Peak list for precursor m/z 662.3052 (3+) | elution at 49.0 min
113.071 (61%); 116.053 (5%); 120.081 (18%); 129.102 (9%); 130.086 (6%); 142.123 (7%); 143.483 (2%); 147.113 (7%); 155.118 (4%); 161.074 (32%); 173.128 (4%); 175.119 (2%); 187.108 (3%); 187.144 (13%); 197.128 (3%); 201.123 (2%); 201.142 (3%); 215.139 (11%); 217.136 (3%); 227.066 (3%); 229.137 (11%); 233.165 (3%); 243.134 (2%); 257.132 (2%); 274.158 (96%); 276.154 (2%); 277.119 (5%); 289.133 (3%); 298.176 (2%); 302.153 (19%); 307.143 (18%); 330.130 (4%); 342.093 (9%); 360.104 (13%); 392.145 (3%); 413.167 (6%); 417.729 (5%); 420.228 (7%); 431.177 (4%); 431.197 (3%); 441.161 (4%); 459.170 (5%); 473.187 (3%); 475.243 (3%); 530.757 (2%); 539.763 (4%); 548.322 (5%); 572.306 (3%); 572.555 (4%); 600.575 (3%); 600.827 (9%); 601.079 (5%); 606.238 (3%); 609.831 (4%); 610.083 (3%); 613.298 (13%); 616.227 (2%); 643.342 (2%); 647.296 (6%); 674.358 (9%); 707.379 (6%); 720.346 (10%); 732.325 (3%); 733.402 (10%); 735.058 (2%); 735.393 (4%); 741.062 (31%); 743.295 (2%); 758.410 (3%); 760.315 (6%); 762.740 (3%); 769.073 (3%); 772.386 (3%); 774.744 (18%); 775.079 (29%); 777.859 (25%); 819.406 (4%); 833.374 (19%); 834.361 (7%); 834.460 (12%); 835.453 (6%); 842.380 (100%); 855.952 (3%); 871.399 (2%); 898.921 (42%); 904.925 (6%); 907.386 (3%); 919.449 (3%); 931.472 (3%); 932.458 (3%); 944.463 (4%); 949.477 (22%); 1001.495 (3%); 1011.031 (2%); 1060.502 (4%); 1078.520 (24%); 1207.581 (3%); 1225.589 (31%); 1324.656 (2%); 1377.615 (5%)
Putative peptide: [Carbamidomethyl]-MLEDDVFEDTANKIC[Carbamidomethyl]K - favoured, 70%; or M[Carbamidomethyl]LEDDVFEDTANKIC[Carbamidomethyl]K - outside chance, 15%
The doubt is over which residue is modified.
From protein: Chromosome condensation protein dpy-27 (dpy-27, P48996); Position in protein: 1112-1127; Taxon: Caenorhabditis elegans
Peak labels (first sequence): 147.113 [y1]; 307.143 [y2]; 420.228 [y3]; 548.322 [y4]; 733.402 [y6]; 417.729 [y7(2+)]; 949.477 [y8]; 475.243 [y8(2+)]; 1078.520 [y9]; 539.763 [y9(2+)]; 1225.589 [y10]; 613.298 [y10(2+)]; 1324.656 [y11]; 720.346 [y12(2+)]; 777.859 [y13(2+)]; 842.380 [y14(2+)]; 898.921 [y15(2+)]; 302.153 [b2]; 431.197 [b3]; 760.315 [b6]; 907.386 [b7]; 129.102 [y1-18]; 130.086 [y1-17]; 289.133 [y2-18]; 931.472 [y8-18]; 932.458 [y8-17]; 1060.502 [y9-18]; 530.757 [y9-18(2+)]; 1207.581 [y10-18]; 833.374 [y14-18(2+)]; 161.074 [a1]; 274.158 [a2]; 732.325 [a6]; 215.139 [internal LE-28]; 243.134 [internal LE]; 277.119 [internal FE]; 330.130 [internal DDV]; 342.093 [internal EDD-18]; 360.104 [internal EDD]; 392.145 [internal FED]; 459.170 [internal EDDV]; 473.187 [internal LEDD]; 120.081 [immonium F]

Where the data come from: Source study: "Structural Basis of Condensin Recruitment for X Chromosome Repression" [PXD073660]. In terms of species, the sample is from Caenorhabditis elegans. Recombinant proteins cross-linked with 0.5 mM BS3, cross-linked bands excised from SDS-PAGE, in-gel trypsin digest; Vanquish Neo with 50 cm µPAC Neo column, 60 min gradient; Orbitrap Ascend DDA, stepped HCD. The sample: treatment: BS3 cross-linking; dose: 0.5 mM BS3; extract: in-gel trypsin digest of cross-linked bands. The proteins had been digested by trypsin. Data were collected on Orbitrap Ascend.